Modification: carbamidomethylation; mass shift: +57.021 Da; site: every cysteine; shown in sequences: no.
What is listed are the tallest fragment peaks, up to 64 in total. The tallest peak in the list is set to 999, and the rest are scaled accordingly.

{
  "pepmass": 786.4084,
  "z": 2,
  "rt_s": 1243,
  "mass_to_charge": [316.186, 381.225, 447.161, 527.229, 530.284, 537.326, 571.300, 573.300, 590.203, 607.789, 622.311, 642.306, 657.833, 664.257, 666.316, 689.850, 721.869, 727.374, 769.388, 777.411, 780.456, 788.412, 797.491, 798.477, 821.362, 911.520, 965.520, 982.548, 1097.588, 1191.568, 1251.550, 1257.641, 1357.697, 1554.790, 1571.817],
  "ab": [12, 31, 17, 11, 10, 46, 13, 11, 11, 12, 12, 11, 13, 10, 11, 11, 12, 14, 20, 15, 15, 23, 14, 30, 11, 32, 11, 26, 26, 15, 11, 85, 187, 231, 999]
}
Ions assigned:
ion	m/z
y(3) +PHK	381.225
y(4) +R	537.326
y(6) +FI	797.491
y(7) +N	911.520
y(8) +A	982.548
y(11) +TCN	1357.697
b(3) +TIT	316.186
y(6)-NH3	780.456
y(8)-NH3	965.520
y(12)-NH3 2+	727.374
parent-H2O 2+	777.411
parent	1571.817
Candidate: TITCNANFIRPHK 99%
PTMs: only the fixed ones
Elemental formula: C68H110N22O19S
Precursor error: -1.0 ppm
Bond coverage: 7 of 12
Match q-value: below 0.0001
Precursor neutral mass: 1570.802 Da

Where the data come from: Sampled organism(s): Flavobacterium johnsoniae. Enzyme: trypsin. The instrument was timsTOF Pro.